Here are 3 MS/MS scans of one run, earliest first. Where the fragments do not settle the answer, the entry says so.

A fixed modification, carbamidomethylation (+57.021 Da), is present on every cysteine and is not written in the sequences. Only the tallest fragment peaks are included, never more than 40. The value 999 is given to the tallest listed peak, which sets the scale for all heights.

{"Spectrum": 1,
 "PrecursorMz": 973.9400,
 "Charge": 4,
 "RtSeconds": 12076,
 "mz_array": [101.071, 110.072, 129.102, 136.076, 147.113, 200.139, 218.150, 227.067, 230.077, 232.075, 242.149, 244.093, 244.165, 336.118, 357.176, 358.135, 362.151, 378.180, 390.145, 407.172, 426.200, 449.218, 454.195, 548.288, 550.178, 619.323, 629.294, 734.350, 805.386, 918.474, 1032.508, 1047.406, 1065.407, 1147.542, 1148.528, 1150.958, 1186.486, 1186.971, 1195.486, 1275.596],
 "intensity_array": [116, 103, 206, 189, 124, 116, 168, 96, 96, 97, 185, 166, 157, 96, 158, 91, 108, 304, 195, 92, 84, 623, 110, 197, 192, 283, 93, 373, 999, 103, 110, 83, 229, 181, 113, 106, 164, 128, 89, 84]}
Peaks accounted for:
Imm-Q: 101.071
Imm-H: 110.072
y1-H2O: 129.102
Imm-Y: 136.076
y1: 147.113
y2-H2O: 200.139
y2: 218.150
int. ND: 230.077
int. AC: 232.075
int. LQ: 242.149
int. QD: 244.093
int. LQD: 357.176
int. QDN: 358.135
y3: 378.180
y4: 449.218
y5: 548.288
y6: 619.323
y12-H2O 2+: 629.294
y7: 734.350
y8: 805.386
y9: 918.474
y10: 1032.508
y11: 1147.542
y12: 1275.596
Sequence: [+42.0106]-YWCNDGKTPGAVNACHLSCSALLQDNIADAVACAK
Estimated probability: 90%
Formula: C163H254N48O55S4
Matched intensity: 72%
Cleavages seen: 12 of 34
From protein: Lysozyme C (LYZ, P61626)
Precursor neutral mass: 3891.731 Da
Order taken from the database: Y1-L23

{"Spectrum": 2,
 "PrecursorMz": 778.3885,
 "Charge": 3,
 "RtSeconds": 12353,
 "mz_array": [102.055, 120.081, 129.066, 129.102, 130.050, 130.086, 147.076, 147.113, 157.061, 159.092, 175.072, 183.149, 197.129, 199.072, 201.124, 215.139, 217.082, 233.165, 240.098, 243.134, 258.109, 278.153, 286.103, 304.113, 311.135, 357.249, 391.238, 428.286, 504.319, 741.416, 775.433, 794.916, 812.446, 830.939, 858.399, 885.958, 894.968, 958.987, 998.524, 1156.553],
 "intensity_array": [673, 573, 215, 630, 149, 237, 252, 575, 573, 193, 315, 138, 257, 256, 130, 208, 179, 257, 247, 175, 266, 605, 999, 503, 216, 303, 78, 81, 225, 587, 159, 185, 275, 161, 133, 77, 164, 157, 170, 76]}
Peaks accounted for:
Imm-E: 102.055
y1-H2O: 129.102
y1-NH3: 130.086
a2: 147.076
y1: 147.113
b2-H2O: 157.061
b2: 175.072
int. SE-H2O: 199.072
int. SL: 201.124
int. EI-CO: 215.139
int. SE: 217.082
int. EQ-H2O: 240.098
int. EI: 243.134
int. EQ: 258.109
y2: 278.153
b3-H2O: 286.103
b3: 304.113
y3: 391.238
y4: 504.319
y7: 775.433
y14 2+: 794.916
y16-NH3 2+: 885.958
y17 2+: 958.987
Sequence: SSEIEQAVQSLDRN[+0.9840]GVDLLMK
Estimated probability: 80%
Could also be: SSEIEQAVQ[+0.9840]SLDRNGVDLLMK (confidence 5%)
From protein: Actin-related protein 2/3 complex subunit 5-like protein (ARPC5L, Q9BPX5)
Precursor neutral mass: 2332.144 Da

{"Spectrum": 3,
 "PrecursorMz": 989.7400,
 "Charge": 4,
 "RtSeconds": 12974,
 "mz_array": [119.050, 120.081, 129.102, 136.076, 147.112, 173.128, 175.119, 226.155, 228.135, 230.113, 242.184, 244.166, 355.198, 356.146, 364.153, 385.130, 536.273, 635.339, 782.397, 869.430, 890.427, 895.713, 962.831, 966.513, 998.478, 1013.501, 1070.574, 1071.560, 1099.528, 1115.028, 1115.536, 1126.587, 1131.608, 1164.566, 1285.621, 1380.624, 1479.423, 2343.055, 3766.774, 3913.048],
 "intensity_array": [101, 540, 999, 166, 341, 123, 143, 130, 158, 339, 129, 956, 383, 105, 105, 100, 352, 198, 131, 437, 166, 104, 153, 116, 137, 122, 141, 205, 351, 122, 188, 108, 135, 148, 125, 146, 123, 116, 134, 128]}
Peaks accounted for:
Imm-F: 120.081
y1-H2O: 129.102
Imm-Y: 136.076
y1: 147.112
y2-H2O: 226.155
b2: 242.184
y2: 244.166
y3-H2O: 355.198
y4: 536.273
y5: 635.339
y6: 782.397
y7: 869.430
y8: 998.478
b9: 1013.501
y9: 1099.528
b20 2+: 1115.028
b20 2+ isotope: 1115.536
b10: 1126.587
b21 2+: 1164.566
Sequence: LKTEPEEVSIEDSAQSDLKEVMVLNATESFVYEPK with an M+1 precursor
Estimated probability: 85%
Could also be: LKTEPEEVSIEDSAQSDLKEVMVLN[+0.9840]ATESFVYEPK (confidence 5%)
Formula: C173H276N40O63S
Matched intensity: 67%
Cleavages seen: 13 of 34
From protein: Gamma-interferon-inducible protein 16 (IFI16, Q16666)
Precursor neutral mass: 3954.931 Da (M+1 peak)
Order taken from the database: L1-K2, T3-S9, E11-E20, M22-A26, Y32-E33

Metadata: The sample derives from Homo sapiens. Sample details: material: peripheral blood mononuclear cells; treatment: untreated control; extract: nuclear proteins; method: Q Exactive LC-MS/MS. The proteins were cleaved with trypsin. Spectra were acquired by HCD fragmentation.